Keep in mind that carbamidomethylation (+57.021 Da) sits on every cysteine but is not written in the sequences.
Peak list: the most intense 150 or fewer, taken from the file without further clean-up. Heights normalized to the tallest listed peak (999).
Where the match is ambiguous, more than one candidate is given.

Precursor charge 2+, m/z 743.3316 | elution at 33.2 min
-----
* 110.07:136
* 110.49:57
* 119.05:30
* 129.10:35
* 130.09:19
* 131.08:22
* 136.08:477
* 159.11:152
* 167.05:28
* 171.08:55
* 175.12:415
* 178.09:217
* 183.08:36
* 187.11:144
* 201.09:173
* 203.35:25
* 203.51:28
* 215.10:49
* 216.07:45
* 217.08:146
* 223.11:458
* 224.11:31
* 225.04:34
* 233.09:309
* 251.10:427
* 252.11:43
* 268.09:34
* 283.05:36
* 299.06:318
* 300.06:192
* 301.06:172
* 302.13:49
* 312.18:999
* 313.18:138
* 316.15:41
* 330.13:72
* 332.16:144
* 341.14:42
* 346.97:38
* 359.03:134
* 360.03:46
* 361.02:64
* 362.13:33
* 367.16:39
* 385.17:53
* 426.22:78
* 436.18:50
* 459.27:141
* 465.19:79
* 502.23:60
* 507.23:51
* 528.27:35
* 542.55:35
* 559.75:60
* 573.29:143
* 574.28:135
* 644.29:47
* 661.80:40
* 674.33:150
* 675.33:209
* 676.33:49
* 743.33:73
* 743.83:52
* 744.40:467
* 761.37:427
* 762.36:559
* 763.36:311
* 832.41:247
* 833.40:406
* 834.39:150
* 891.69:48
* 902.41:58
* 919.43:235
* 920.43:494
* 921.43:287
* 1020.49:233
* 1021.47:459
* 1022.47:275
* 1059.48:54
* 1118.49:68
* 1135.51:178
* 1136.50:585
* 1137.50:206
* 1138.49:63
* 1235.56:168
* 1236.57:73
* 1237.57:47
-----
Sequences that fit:
  YSVDTSASTFN[Deamidated]HR, 99%
Formula: C63H92N18O24
Intensity explained: 65%
Backbone bonds with an ion: 12 of 12
From protein: Sex comb on midleg-like protein 4 (SCML4, Q8N228)
Neutral mass: 1484.649 Da
Stretches of unproven order: none
What each peak is:
y2: 312.18
y10: 1136.50
y6: 762.36
y8: 920.43
Y immonium: 136.08
y9: 1021.47
a2: 223.11
b2: 251.10
y1: 175.12
y7: 833.40
y6 isotope: 763.36
b2-H2O: 233.09
y8 isotope: 921.43
y9 isotope: 1022.47
y5: 675.33
y10 isotope: 1137.50
y11: 1235.56
int. SV-CO: 159.11
int. DT: 217.08
int. SV: 187.11
b3-H2O: 332.16
y2 isotope: 313.18
H immonium: 110.07
y4: 574.28
b4: 465.19
precursor²⁺: 743.33
y11 isotope: 1236.57
y10-H2O: 1118.49
y10 2nd isotope: 1138.49
y10-H2O²⁺: 559.75
y9-H2O²⁺: 502.23
y8-H2O: 902.41
b10: 1059.48
precursor²⁺ isotope: 743.83
int. VD: 215.10
y11 2nd isotope: 1237.57
b2 isotope: 252.11
int. VDT: 316.15
y12²⁺: 661.80
a2 isotope: 224.11

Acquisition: The sample under study is from Homo sapiens. Peptides were produced with trypsin as the protease. Fragmentation by HCD.